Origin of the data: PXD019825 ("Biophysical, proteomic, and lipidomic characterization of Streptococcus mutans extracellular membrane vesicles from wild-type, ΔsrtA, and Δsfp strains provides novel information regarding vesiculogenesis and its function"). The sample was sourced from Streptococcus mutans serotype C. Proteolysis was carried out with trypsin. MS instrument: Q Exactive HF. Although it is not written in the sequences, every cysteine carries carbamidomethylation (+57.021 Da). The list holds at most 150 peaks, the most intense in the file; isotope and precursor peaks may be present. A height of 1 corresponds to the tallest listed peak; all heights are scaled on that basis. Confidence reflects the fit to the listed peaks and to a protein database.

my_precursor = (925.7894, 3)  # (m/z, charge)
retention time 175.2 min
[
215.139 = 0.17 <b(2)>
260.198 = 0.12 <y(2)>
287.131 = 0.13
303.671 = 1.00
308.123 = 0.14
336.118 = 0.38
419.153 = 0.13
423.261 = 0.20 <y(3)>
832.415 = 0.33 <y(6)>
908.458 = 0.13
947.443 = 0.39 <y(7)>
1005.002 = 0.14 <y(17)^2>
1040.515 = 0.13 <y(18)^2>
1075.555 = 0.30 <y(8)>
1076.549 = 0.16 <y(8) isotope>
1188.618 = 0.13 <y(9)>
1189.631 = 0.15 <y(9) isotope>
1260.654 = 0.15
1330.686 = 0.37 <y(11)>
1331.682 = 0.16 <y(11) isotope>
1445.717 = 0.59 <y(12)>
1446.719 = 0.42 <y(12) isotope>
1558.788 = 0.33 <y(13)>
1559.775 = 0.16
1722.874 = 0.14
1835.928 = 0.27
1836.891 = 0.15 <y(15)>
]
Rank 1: TINGYFATAN[Deamidated]YLDAAIKDFFDYLK
P(correct): 0.85
Also possible: TIN[Deamidated]GYFATANYLDAAIKDFFDYLK, 0.05
These differ only in where the modification sits.
Molecular formula: C132H187N27O39
Calculated monoisotopic mass: 2774.3479 Da
Precursor error: -0.6 ppm
Share of listed intensity explained: 62%
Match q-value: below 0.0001
From protein: LTA synthase family protein (IGS65_004215, A0AAX1K4M8)
Residues: 450-473
Neutral mass: 2774.346 Da